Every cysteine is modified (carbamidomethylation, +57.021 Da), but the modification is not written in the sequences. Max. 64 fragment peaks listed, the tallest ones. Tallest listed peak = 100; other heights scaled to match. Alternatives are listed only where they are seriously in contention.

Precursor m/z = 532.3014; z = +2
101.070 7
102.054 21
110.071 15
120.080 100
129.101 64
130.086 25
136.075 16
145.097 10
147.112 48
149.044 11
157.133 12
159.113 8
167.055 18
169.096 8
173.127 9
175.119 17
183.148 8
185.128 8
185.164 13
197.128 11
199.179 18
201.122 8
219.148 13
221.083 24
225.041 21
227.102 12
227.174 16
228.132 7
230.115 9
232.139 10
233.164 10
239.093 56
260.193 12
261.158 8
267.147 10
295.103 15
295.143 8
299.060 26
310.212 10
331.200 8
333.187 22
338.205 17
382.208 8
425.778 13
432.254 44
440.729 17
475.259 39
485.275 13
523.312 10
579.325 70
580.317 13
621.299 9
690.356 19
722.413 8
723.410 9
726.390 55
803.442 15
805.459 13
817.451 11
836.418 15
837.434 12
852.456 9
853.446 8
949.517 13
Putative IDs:
- [Gln->pyro-Glu]-QLIFFVTGR - confident
Formula: C52H78N12O12
Theoretical neutral mass: 1062.5862 Da
Precursor error: +1.9 ppm
Intensity explained: 32%
From protein: 6-phosphogluconolactonase (pgl, A0A139KYV7)
Protein positions: 187-195
Residues whose order the peaks leave open: Q1-I3
Marked peaks: y1 175.12; y2 232.14; y3 333.19; y4 432.25; y5 579.33; y6 726.39; b3 338.21; b4 485.28; a2 197.13; a3 310.21; immonium Q 101.07; immonium F 120.08

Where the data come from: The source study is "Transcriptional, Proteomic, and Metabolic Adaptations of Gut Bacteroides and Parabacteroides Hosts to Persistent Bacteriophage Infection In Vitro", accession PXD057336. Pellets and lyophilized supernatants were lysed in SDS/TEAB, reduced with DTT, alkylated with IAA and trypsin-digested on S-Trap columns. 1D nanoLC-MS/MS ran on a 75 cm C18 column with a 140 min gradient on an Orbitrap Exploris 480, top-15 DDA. The sample was digested using trypsin. Recorded with HCD fragmentation (instrument: Orbitrap Exploris 480).